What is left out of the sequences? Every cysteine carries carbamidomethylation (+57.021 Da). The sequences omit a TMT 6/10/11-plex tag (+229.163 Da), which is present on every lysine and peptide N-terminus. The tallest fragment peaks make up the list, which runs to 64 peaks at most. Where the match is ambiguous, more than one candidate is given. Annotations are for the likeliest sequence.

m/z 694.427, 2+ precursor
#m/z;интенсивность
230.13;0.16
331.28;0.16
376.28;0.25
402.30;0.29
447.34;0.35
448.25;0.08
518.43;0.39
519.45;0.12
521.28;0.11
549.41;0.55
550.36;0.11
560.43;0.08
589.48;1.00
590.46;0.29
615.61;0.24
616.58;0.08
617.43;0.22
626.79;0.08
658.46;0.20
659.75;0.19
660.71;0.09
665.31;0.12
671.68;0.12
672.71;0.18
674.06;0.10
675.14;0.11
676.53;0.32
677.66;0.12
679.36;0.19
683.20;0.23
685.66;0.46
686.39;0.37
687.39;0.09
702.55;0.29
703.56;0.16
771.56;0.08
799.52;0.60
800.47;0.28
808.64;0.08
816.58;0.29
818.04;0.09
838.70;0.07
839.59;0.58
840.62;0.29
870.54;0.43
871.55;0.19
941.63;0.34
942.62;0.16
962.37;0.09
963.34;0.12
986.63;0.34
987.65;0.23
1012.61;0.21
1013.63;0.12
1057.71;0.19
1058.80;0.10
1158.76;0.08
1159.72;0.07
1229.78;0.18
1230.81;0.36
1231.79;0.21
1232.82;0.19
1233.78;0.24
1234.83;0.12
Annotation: [(331.28, "b1"), (376.28, "y1"), (402.30, "b2"), (447.34, "y2"), (448.25, "y2 isotope"), (518.43, "y3"), (519.45, "y3 isotope"), (521.28, "a3"), (549.41, "b3"), (550.36, "b3 isotope"), (589.48, "y4"), (590.46, "y4 isotope"), (658.46, "a4"), (685.66, "parent-H2O++"), (686.39, "b4"), (687.39, "b4 isotope"), (702.55, "y5"), (703.56, "y5 isotope"), (771.56, "a5"), (799.52, "b5"), (800.47, "b5 isotope"), (839.59, "y6"), (840.62, "y6 isotope"), (870.54, "b6"), (871.55, "b6 isotope"), (941.63, "b7"), (942.62, "b7 isotope"), (986.63, "y7"), (987.65, "y7 isotope"), (1012.61, "b8"), (1013.63, "b8 isotope"), (1057.71, "y8"), (1058.80, "y8 isotope")]
Best match: TAFHLAAAK
Match probability: 0.99
Runners-up: none in contention
Modifications: only the fixed ones; Bonds covered: 8 of 8; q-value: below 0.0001; Protein: Ankycorbin (RAI14, Q9P0K7); Measured neutral mass: 1386.839 Da; Order not shown by the fragments: none

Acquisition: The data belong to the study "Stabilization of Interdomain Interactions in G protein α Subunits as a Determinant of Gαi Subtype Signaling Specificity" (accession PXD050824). This one is from Homo sapiens. On-bead tryptic digestion of proximity-labeled proteins, TMT 11-plex labeling, high-pH reversed-phase fractionation into eight fractions; nanoLC C18 50 cm, Orbitrap Fusion with multinotch SPS-MS3 quantitation. Enzyme: trypsin. Fragment spectra were generated by CID and measured on Orbitrap Fusion. The fragment scans are low resolution (about ±0.5 m/z).